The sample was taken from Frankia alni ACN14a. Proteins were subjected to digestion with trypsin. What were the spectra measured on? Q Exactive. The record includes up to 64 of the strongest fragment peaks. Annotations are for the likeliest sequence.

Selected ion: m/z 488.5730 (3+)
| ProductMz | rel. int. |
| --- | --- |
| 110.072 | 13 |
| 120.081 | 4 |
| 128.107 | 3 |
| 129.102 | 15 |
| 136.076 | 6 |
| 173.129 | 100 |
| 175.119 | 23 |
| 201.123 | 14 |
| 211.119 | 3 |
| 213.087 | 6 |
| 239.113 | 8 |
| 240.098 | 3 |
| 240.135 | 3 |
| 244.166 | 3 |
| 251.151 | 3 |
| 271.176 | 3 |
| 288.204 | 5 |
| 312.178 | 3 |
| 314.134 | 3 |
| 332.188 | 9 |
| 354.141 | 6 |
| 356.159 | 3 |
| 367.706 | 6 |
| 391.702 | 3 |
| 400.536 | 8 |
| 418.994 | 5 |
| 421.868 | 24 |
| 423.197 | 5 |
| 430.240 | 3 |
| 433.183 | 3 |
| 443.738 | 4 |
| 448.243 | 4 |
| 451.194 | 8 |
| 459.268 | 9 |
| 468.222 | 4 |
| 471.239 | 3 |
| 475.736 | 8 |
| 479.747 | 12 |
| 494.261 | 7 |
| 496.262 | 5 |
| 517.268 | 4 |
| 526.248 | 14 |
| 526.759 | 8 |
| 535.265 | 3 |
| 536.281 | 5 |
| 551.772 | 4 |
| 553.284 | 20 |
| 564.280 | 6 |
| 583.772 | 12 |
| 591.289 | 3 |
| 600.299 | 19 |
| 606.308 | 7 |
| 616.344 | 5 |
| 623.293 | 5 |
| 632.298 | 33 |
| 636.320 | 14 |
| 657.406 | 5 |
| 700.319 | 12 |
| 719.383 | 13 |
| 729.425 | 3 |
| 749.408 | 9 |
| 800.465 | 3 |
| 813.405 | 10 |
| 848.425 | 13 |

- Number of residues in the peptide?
  Length: 13 residues.

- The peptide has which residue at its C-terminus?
  Arginine, symbol R.

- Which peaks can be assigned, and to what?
  y1 +R 175.119
y2 +H 312.178
y4 +PS 496.262
y5 +G 553.284
y6 +M(+15.99) 700.319
y7 +L 813.405
y8²⁺ +H 475.736
y10²⁺ +DT 583.772
y11²⁺ +P 632.298
y11³⁺ 421.868
b2 +SL 201.123
y6-CH4SO 636.320
y7-CH4SO 749.408
y8-CH4SO²⁺ 443.738
y10-CH4SO²⁺ 551.772
y11-CH4SO²⁺ 600.299
y11-H2O²⁺ 623.293
a2 173.129
int(TH-CO) 211.119
int(PD) 213.087
int(TH) 239.113
int(HL) 251.151
int(PDT) 314.134
int(DTH) 354.141
int(PDTH) 451.194
int(PDTHL) 564.280
H immonium 110.072

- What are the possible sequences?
  SLPDTHLM(+15.99)GPSHR
Est. probability: 99%